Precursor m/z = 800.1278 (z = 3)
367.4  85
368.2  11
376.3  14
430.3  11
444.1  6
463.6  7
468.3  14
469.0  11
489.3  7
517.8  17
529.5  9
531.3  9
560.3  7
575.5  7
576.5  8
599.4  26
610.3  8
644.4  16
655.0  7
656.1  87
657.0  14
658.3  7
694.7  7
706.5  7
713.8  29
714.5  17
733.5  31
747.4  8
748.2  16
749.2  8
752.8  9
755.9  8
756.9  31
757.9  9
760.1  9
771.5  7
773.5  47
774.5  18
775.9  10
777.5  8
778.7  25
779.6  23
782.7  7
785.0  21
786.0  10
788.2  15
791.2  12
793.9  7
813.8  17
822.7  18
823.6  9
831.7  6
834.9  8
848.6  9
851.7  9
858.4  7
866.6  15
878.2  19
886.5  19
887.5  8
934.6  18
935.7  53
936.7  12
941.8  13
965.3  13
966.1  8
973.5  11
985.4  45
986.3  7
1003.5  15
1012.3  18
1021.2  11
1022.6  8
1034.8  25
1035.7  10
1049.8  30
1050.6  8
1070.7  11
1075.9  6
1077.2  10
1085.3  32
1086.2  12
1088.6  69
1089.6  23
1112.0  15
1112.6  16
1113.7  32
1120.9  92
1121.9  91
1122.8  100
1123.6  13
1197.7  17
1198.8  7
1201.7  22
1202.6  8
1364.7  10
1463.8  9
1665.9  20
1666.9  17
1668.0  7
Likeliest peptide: [+229.1629]-AETLELSDLYVSDK[+229.1629]K[+229.1629] (firm)
Explained intensity: 51%
Backbone bonds with an ion: 14 of 14
Protein: EH domain-binding protein 1 (EHBP1, Q8NDI1)
Taxon: Homo sapiens
Precursor neutral mass: 2397.362 Da
Order not fixed by the main ion series: none
Assignments: {"y2++": 367.4, "y1": 376.3, "b2": 430.3, "y4++": 468.3, "y5++": 517.8, "b3": 531.3, "y6++": 599.4, "b4": 644.4, "y7++": 656.1, "y8++": 713.8, "y2": 733.5, "y9++": 756.9, "b5": 773.5, "b5 M+1": 774.5, "b12++": 775.9, "y10++": 813.8, "y3-NH3": 831.7, "y3": 848.6, "y11++": 878.2, "b6": 886.5, "b6 M+1": 887.5, "y12++": 934.6, "y4": 935.7, "y4 M+1": 936.7, "b7": 973.5, "y13++": 985.4, "b14++": 1012.3, "y5": 1034.8, "y5 M+1": 1035.7, "y14++": 1049.8, "b8": 1088.6, "b8 M+1": 1089.6, "y6": 1197.7, "y6 M+1": 1198.8, "b9": 1201.7, "b9 M+1": 1202.6, "b10": 1364.7, "b11": 1463.8, "b13": 1665.9, "b13 M+1": 1666.9}

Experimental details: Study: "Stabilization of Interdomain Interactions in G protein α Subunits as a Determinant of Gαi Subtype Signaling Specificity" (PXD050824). This sample is of Homo sapiens origin. Proximity-labeling proteomics compared the interaction partners of the closely related G protein subunits Gαi1 and Gαi2 to explain why Gαi1 engages targets such as PDZ-RhoGEF more strongly. Labeled proteins were digested on bead, multiplexed with TMT 11-plex and fractionated, so each run mixes all conditions. Proteolytic enzyme: trypsin. The spectra come from Orbitrap Fusion, and fragmentation was by CID. Fragment masses are of low resolution, good to about 0.5 m/z.